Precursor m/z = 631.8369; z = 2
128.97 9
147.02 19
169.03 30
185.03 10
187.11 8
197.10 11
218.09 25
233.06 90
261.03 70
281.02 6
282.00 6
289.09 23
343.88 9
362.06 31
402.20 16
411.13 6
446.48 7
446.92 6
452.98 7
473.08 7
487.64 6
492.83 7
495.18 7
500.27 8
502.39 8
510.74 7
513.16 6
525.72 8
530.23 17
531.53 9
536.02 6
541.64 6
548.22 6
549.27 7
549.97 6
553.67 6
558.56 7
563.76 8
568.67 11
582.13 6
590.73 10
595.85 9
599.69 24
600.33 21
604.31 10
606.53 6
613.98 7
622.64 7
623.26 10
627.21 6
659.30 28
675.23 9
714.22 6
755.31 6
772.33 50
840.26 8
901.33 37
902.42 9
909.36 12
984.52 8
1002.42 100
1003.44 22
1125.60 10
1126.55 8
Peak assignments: 147.02 y1; 218.09 y2; 289.09 y3; 402.20 y4; 530.23 y5; 659.30 y6; 772.33 y7; 901.33 y8; 1002.42 y9; 261.03 b2; 362.06 b3; 604.31 b5; 128.97 y1-H2O; 513.16 y5-NH3; 755.31 y7-NH3; 984.52 y9-H2O; 549.27 y10-H2O²⁺; 473.08 b4-H2O; 233.06 a2; 902.42 y8 iso1; 1003.44 y9 iso1
Assignment: M(ox)LTELEQLAAK
Match probability: 99%
Elemental formula: C54H95N13O19S | Theoretical neutral mass: 1261.6588 Da | Mass error: +0.4 ppm | Explained intensity: 61% | Bonds covered: 9 of 10 | Protein match: ATPase (H16_A2973, Q0K7H2) | Taxon: Cupriavidus necator | Precursor neutral mass: 1261.659 Da | Stretches of unproven order: M1-L2

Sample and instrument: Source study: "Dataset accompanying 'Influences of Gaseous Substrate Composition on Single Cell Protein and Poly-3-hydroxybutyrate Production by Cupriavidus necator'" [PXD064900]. Species: Cupriavidus necator H16. Sample conditions: strain: H16 (ATCC 17699); material: cell pellet; medium: defined minimal medium DSM 55 modified. Enzyme used for proteolysis: trypsin. Mass spectrometer: Orbitrap Fusion Lumos. MS2 resolution: low (0.5 m/z tolerance).